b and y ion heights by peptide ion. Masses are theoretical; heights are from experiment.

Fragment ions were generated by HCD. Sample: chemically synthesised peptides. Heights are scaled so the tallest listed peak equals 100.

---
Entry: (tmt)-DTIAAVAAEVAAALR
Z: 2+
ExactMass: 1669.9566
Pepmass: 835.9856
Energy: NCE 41
mz: [175.119, 345.197, 400.735, 436.253, 446.245, 559.329, 600.383, 630.366, 701.403, 800.462, 871.500, 942.546, 970.568, 1041.605, 1071.588, 1112.642, 1225.726, 1326.774]
height: [100, 70, 43, 29, 59, 44, 34, 55, 79, 34, 48, 21, 23, 14, 17, 35, 14, 21]
label: ["y1", "b1", "y8^2+", "y9^2+", "b2", "b3", "y6", "b4", "b5", "y8", "y9", "b8", "y10", "y11", "b9", "y12", "y13", "y14"]

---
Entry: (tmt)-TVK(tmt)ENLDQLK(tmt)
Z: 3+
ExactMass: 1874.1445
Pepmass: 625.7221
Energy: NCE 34
mz: [331.218, 376.276, 394.276, 430.286, 458.797, 489.360, 515.818, 572.361, 617.418, 629.874, 693.903, 723.440, 732.445, 750.445, 772.974, 845.529, 959.572, 1030.630]
height: [13, 40, 10, 7, 27, 18, 40, 20, 43, 100, 16, 5, 13, 8, 6, 5, 4, 1]
label: ["b1", "y1", "b3^2+", "b2", "b4^2+", "y2", "b5^2+", "b6^2+", "y3", "b7^2+", "b8^2+", "y8^2+", "y4", "b9^2+", "y9^2+", "y5", "y6", "b5"]

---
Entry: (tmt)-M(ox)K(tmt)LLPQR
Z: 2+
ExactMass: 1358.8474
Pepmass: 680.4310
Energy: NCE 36
mz: [175.119, 303.178, 377.206, 400.230, 480.819, 492.332, 513.314, 593.375, 626.398, 734.464, 847.548, 960.632, 983.656, 1185.743]
height: [100, 3, 4, 58, 15, 16, 20, 8, 20, 6, 10, 22, 21, 12]
label: ["y1", "y2", "b1", "y3", "b4^2+", "y6^2+", "y4", "b6^2+", "y5", "b2", "b3", "b4", "y6", "b6"]

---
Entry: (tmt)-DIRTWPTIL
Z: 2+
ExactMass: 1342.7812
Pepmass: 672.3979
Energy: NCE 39
mz: [132.102, 245.186, 345.197, 358.219, 443.286, 451.258, 458.281, 499.785, 550.309, 606.851, 614.382, 629.366, 715.430, 886.515, 901.509, 999.599, 1099.610]
height: [10, 30, 98, 27, 28, 33, 16, 37, 100, 33, 11, 8, 11, 23, 11, 97, 13]
label: ["y1", "y2", "b1", "b4^2+", "y4", "b5^2+", "b2", "b6^2+", "b7^2+", "b8^2+", "b3", "y5", "b4", "y7", "b5", "y8", "b7"]

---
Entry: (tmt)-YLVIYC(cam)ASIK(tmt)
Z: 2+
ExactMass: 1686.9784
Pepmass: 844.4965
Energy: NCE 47
mz: [376.276, 393.234, 489.360, 506.318, 576.392, 605.386, 647.429, 718.470, 807.460, 881.533, 970.523, 1041.564, 1083.607]
height: [32, 100, 7, 76, 7, 43, 4, 13, 3, 3, 2, 1, 1]
label: ["y1", "b1", "y2", "b2", "y3", "b3", "y4", "b4", "y5", "b5", "y6", "b6", "y7"]

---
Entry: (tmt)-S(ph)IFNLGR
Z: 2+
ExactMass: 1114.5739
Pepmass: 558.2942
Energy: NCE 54
mz: [175.119, 232.140, 345.224, 397.169, 459.267, 606.336, 657.321, 719.420]
height: [100, 27, 16, 17, 10, 10, 2, 3]
label: ["y1", "y2", "y3", "b1", "y4", "y5", "b3", "y6"]

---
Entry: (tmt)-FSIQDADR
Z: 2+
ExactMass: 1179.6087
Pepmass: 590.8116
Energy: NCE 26
mz: [175.119, 290.146, 361.183, 377.239, 464.271, 476.210, 577.355, 604.269, 705.413, 717.353, 804.385, 820.440, 891.477, 1006.504]
height: [85, 2, 99, 10, 7, 4, 12, 4, 10, 5, 16, 100, 9, 77]
label: ["y1", "y2", "y3", "b1", "b2", "y4", "b3", "y5", "b4", "y6", "y7", "b5", "b6", "b7"]

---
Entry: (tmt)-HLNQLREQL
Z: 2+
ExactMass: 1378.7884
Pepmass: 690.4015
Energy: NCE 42
mz: [132.102, 260.160, 361.711, 367.229, 389.203, 418.253, 480.313, 496.304, 545.304, 560.825, 594.356, 624.854, 658.388, 722.415, 786.447, 835.499, 900.490, 1013.574]
height: [5, 7, 56, 100, 4, 6, 41, 30, 18, 8, 53, 6, 15, 51, 10, 19, 59, 48]
label: ["y1", "y2", "b4^2+", "b1", "y3", "b5^2+", "b2", "b6^2+", "y4", "b7^2+", "b3", "b8^2+", "y5", "b4", "y6", "b5", "y7", "y8"]

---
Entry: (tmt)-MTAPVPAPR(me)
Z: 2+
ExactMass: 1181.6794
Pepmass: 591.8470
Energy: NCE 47
mz: [189.135, 286.187, 361.211, 454.277, 462.258, 533.295, 630.348, 650.398, 721.436, 729.417, 822.483, 897.507]
height: [29, 15, 40, 18, 48, 100, 16, 11, 5, 30, 4, 1]
label: ["y1", "y2", "b1", "y4", "b2", "b3", "b4", "y6", "y7", "b5", "y8", "b7"]

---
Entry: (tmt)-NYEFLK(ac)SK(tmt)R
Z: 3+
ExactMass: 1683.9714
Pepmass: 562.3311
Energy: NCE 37
mz: [175.119, 266.692, 310.208, 344.213, 395.261, 451.803, 507.276, 525.337, 532.377, 589.858, 619.409, 636.319, 671.390, 755.937, 783.387, 789.514, 896.472, 902.598, 1049.667, 1066.577, 1153.609, 1178.709]
height: [69, 8, 7, 44, 10, 8, 38, 63, 2, 17, 11, 100, 33, 49, 63, 10, 27, 6, 5, 6, 2, 3]
label: ["y1", "y2^2+", "y3^2+", "b1", "y4^2+", "y5^2+", "b2", "y6^2+", "y2", "y7^2+", "y3", "b3", "y8^2+", "b8^2+", "b4", "y4", "b5", "y5", "y6", "b6", "b7", "y7"]

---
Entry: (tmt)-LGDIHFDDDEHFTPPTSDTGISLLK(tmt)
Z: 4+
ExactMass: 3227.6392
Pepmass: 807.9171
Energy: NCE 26
mz: [301.726, 345.242, 376.276, 383.226, 430.294, 489.360, 514.274, 515.303, 571.788, 602.444, 628.387, 629.301, 689.476, 693.822, 729.424, 757.013, 762.352, 790.696, 802.560, 809.703, 835.886, 847.397, 859.581, 867.760, 876.408, 886.410, 914.103, 1033.986, 1135.016, 1185.540, 1214.051, 1257.595]
height: [2, 2, 66, 2, 1, 100, 2, 13, 3, 30, 2, 3, 77, 2, 12, 11, 8, 14, 3, 42, 8, 8, 7, 2, 15, 39, 2, 3, 5, 2, 14, 1]
label: ["y3^2+", "y4^2+", "y1", "b5^2+", "y6^2+", "y2", "b7^2+", "b3", "b8^2+", "y3", "b4", "b9^2+", "y4", "b10^2+", "y12^2+", "b18^3+", "b11^2+", "b19^3+", "y5", "b20^3+", "b12^2+", "b21^3+", "y6", "y21^3+", "b22^3+", "b13^2+", "b23^3+", "b16^2+", "b18^2+", "b19^2+", "b20^2+", "b9"]